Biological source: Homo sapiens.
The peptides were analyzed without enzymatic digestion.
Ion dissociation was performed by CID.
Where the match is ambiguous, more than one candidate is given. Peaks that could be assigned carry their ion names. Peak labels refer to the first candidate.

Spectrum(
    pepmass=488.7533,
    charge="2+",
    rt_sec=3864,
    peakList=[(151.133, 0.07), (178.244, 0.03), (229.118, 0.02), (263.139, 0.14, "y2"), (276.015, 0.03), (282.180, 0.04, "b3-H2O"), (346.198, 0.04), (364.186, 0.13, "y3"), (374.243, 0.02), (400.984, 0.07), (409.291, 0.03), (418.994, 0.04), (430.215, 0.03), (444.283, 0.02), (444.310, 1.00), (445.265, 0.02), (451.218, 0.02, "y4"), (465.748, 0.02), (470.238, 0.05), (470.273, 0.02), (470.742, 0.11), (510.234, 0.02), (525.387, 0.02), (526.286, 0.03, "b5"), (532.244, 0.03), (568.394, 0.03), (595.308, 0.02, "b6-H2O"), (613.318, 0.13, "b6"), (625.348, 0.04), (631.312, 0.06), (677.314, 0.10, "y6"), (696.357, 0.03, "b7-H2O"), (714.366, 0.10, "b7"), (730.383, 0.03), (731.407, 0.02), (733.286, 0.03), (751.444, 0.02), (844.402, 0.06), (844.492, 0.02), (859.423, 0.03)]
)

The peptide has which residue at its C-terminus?
Phenylalanine, F.

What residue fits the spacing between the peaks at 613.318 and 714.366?
Observed difference: 101.048. Matching residue: threonine (T). Residue mass: 101.048.

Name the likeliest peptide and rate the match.
LSVPESTPF (prob. 98%)

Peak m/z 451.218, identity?
Ion y4 is the peak at m/z 451.218: the last 4 residues (STPF), charge 1+.

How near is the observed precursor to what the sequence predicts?
With a calculated m/z of 488.7529, the error comes to +0.8 ppm.

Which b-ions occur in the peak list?
b5, b6 and b7.